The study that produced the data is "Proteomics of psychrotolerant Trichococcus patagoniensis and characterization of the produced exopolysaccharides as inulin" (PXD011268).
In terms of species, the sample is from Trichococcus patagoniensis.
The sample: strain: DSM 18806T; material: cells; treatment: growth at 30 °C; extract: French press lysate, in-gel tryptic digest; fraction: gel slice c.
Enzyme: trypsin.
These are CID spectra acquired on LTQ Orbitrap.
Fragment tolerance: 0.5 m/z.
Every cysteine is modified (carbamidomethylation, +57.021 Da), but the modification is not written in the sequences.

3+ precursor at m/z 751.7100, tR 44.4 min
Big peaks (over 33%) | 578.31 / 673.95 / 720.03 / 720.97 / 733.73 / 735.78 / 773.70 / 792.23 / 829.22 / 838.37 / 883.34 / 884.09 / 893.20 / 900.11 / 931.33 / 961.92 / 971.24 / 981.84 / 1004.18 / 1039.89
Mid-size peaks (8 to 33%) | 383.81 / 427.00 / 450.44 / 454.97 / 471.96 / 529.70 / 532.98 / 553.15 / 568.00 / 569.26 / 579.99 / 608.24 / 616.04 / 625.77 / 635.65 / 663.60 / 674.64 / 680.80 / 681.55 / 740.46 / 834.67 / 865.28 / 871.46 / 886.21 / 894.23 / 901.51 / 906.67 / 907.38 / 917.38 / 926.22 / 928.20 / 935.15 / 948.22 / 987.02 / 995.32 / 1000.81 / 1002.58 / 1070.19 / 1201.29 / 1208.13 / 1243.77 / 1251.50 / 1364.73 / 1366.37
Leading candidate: AAGIAAIDTVYSDVDNVQGFAR (prob. 90%)
Modified residues: none
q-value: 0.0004
Precursor neutral mass: 2252.108 Da
Residues the ladder does not order: A1-I4, I7-T9, Y11-V14, D15-V17, Q18-G19
Peak labels:
454.97	b6+
578.31	y5+
674.64	b14++
735.78	y13++
838.37	b17++
865.28	b10-H2O+
883.34	b10+
900.11	y16++
931.33	b19++
971.24	y18++
1004.18	b20++
1039.89	b21++